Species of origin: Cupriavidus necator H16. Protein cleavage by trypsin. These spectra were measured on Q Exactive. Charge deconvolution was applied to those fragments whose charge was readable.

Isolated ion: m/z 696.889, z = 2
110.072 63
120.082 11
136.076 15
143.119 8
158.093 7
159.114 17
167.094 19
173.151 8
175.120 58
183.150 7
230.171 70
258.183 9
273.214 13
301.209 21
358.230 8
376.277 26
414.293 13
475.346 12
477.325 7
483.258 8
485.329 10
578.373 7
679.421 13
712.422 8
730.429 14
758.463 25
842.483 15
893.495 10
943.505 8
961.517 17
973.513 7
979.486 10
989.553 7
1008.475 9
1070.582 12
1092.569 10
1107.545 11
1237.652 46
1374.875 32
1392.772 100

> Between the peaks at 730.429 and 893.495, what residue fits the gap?
A difference of 163.066 is observed; it matches tyrosine (Y), residue mass 163.063.

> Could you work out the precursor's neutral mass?
1391.763 Da; that is (m/z − 1.00728) times 2.

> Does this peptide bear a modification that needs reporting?
Yes, report a TMT 6/10/11-plex tag on the N-terminus.

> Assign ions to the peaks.
136.08 (imm(Y)); 158.09 (y1-NH3+); 175.12 (y1+); 230.17 (intact tag); 273.21 (a1+); 301.21 (b1+); 414.29 (b2+); 483.26 (y4-NH3+); 485.33 (b3+); 712.42 (b6-H2O+); 730.43 (b6+); 893.50 (b7+); 979.49 (y9+); 1092.57 (y10+); 1392.77 (p+)

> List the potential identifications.
[TMT6plex]-ALAGTSYPIDR, confident